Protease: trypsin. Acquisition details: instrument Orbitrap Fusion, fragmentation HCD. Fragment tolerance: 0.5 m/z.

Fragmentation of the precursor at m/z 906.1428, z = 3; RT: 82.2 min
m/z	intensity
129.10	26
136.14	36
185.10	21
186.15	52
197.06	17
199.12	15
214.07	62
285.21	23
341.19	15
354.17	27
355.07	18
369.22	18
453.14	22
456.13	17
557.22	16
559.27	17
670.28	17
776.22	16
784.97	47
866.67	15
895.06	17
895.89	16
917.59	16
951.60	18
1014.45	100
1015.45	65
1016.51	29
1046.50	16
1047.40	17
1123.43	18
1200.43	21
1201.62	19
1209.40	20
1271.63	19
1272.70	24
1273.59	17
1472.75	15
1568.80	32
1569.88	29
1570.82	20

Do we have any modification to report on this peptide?
No modification to report.

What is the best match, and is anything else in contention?
NVASVCLQIGYPTVASVPHSVINGYK (confidence 0.99)

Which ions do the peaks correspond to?
m/z 917.59: y8
m/z 1014.45: y9
m/z 1271.63: y12
m/z 1568.80: y15
m/z 784.97: y15++
m/z 866.67: y16++
m/z 895.06: y17++
m/z 951.60: y18++
m/z 1123.43: y21++
m/z 214.07: b2
m/z 285.21: b3
m/z 129.10: y1-H2O
m/z 197.06: b2-NH3
m/z 354.17: b4-H2O
m/z 453.14: b5-H2O
m/z 670.28: b7-NH3
m/z 186.15: a2
m/z 557.22: b6-NH3 or y10++
m/z 136.14: immonium Y
m/z 1569.88: y15 13C

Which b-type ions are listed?
b2 and b3.

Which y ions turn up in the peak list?
y8, y9, y12, y15, y16, y17, y18 and y21.

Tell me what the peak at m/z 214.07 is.
Peak m/z 214.07 -> b2: the first 2 residues (NV), charge 1+.

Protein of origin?
60S acidic ribosomal protein P0 (rplp0.S, Q8AVI3), residues 221 to 246; number of other genes with the same peptide: 1.